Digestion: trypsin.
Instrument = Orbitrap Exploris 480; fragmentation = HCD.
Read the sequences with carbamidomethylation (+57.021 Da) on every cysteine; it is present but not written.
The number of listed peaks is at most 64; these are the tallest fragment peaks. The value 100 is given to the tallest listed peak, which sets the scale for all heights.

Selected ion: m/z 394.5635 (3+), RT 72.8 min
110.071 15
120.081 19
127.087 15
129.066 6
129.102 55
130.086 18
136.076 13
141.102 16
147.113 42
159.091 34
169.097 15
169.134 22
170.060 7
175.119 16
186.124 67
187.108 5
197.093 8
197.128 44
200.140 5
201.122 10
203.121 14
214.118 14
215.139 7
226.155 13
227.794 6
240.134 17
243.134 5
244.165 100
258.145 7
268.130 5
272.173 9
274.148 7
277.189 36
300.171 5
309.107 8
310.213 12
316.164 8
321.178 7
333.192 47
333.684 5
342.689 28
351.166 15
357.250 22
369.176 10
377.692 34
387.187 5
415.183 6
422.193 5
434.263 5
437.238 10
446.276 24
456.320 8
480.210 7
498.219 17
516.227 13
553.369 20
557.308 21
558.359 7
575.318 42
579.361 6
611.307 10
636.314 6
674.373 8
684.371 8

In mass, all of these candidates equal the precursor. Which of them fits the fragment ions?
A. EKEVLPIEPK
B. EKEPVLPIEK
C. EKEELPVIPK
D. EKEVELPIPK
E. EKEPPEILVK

Chosen: C (EKEELPVIPK).

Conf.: 0.99
Ions assigned: y2 = 244.165; y1-H2O = 129.102; y1 = 147.113; y5++ = 277.189; y3 = 357.250; y5 = 553.369; y1-NH3 = 130.086; b2-H2O = 240.134; b4-H2O = 498.219; y2-H2O = 226.155; b4 = 516.227; internal-LPV = 310.213; b3-H2O = 369.176; b5-H2O = 611.307; y4 = 456.320; b2 = 258.145; b3 = 387.187